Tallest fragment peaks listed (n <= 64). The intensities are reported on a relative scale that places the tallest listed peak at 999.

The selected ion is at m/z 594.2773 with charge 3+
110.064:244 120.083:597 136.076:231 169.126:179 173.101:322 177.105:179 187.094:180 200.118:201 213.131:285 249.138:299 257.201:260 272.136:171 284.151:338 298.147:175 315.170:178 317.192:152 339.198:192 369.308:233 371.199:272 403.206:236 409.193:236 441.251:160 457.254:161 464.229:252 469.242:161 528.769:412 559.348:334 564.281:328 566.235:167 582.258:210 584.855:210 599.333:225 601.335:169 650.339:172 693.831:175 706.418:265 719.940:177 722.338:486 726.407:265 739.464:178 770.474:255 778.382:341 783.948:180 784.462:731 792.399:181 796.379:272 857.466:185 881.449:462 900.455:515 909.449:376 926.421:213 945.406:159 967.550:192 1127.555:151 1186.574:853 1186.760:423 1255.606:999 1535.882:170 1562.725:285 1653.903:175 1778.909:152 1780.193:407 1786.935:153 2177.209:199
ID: HSREQASLFAQMGFDG
Chance of being right: 90%
Modifications: none; Elemental formula: C76H113N23O25S; Explained intensity: 21%; Bonds covered: 7 of 15; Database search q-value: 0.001; Taxon: Homo sapiens; Observed mass: 1779.810 Da
Peak assignments: 120.083 is imm(F), 528.769 is b9++, 564.281 is b10++, 693.831 is b12++, 722.338 is b13++, 796.379 is b7+, 909.449 is b8+, 1127.555 is b10+, 1255.606 is b11+

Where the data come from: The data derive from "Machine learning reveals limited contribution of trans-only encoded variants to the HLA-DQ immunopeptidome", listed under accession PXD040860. The sample is from Homo sapiens. Conditions of this sample: run type: fraction series; strain: IHW09052; material: HLA-homozygous B lymphoblastoid cells; medium: RPMI with 15% fetal bovine serum and sodium pyruvate; extract: HLA-DQ-bound peptides (SPVL3 antibody affinity eluate); fraction: RP-HPLC fraction 23. Sample preparation did not include digestion with a protease. Instrument for these spectra: TripleTOF 5600.